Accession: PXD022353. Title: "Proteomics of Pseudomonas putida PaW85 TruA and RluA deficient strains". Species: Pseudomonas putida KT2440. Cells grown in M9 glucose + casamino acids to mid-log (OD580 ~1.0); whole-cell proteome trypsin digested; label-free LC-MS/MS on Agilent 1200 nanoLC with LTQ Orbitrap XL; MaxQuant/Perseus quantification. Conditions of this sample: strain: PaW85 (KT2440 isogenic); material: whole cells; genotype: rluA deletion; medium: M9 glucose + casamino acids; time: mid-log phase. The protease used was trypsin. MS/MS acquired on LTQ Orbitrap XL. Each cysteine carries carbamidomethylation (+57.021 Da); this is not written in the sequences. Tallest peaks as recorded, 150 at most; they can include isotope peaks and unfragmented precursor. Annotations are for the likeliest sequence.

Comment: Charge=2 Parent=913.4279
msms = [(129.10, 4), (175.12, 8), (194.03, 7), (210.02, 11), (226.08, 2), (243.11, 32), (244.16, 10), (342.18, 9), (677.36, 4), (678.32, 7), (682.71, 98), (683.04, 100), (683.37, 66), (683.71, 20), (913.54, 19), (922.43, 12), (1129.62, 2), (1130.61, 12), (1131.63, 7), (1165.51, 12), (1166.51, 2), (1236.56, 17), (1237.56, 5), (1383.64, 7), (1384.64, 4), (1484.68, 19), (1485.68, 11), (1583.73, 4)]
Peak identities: 175.12 y1; 226.08 b2-NH3; 243.11 b2; 342.18 b3; 922.43 y9; 1165.51 y11; 1166.51 y11 iso1; 1236.56 y12; 1237.56 y12 iso1; 1383.64 y13; 1384.64 y13 iso1; 1484.68 y14; 1485.68 y14 iso1; 1583.73 y15
Peptide: NQVTFANEGEAQAAGYR - 0.90
Error: +1.2 ppm
Intensity explained: 28%
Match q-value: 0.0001
Protein match: Endonuclease I (endA, Q88HI2)
Residues: 299-315
Protein's organism: Pseudomonas putida
Residues whose order the peaks leave open: N1-Q2, N7-E8, G9-Y16